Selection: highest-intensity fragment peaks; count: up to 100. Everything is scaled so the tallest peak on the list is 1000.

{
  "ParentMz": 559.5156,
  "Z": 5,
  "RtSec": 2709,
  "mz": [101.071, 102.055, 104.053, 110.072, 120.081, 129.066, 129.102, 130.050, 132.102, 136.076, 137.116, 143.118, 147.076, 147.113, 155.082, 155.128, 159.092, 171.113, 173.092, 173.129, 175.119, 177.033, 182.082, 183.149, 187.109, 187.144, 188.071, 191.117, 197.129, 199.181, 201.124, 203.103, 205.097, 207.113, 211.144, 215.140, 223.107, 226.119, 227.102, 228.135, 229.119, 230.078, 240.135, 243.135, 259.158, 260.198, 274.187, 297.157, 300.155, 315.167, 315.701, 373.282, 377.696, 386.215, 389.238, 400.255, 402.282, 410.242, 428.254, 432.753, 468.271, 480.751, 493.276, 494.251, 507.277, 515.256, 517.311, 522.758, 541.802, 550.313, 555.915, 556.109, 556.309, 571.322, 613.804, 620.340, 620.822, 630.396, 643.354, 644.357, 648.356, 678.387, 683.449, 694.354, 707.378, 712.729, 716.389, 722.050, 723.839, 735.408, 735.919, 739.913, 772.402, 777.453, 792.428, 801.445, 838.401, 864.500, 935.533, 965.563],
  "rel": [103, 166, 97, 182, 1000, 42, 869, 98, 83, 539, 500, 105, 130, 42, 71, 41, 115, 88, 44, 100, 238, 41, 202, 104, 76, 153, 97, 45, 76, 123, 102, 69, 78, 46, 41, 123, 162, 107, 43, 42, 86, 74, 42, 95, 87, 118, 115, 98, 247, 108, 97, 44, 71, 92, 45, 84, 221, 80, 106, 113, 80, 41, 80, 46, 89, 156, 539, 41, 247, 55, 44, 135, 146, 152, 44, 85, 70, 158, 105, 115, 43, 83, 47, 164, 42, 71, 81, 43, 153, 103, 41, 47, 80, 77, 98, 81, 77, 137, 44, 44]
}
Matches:
1) RTQEKEQIKTLNNKFASFIDKVR	firm, 99%
Chemical formula: C123H205N37O37
Theoretical neutral mass: 2792.5297 Da
Precursor error: +4.3 ppm
Intensity explained: 40%
Bonds covered: 18 of 22
Precursor neutral mass: 2792.542 Da
Order not shown by the fragments: R1-Q3, Q7-I8, T10-L11
Ions assigned:
  101.071 Imm-Q
  102.055 Imm-E
  120.081 Imm-F
  175.119 y1
  259.158 y4²⁺
  274.187 y2
  315.701 y5²⁺
  377.696 b6-H2O²⁺
  386.215 b3
  389.238 y6²⁺
  402.282 y3
  432.753 y7²⁺
  468.271 y8²⁺
  507.277 b8²⁺
  515.256 b4
  517.311 y4
  541.802 y9²⁺
  555.915 prec-H2O⁵⁺
  556.109 prec-NH3⁵⁺
  556.309 prec-NH3⁵⁺ iso1
  571.322 b9²⁺
  620.340 b15³⁺
  630.396 y5
  643.354 b5
  678.387 b11²⁺
  722.050 b18³⁺
  735.408 b12²⁺
  772.402 b6
  777.453 y6
  792.428 b13²⁺
  864.500 y7
  935.533 y8

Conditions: Origin (species): Homo sapiens. Sample conditions: strain: MCF-7; material: cell lysate; method: SILAC, Q Exactive; silac pair: MCF-7 vs MCF-7 control. Peptides were fragmented with HCD.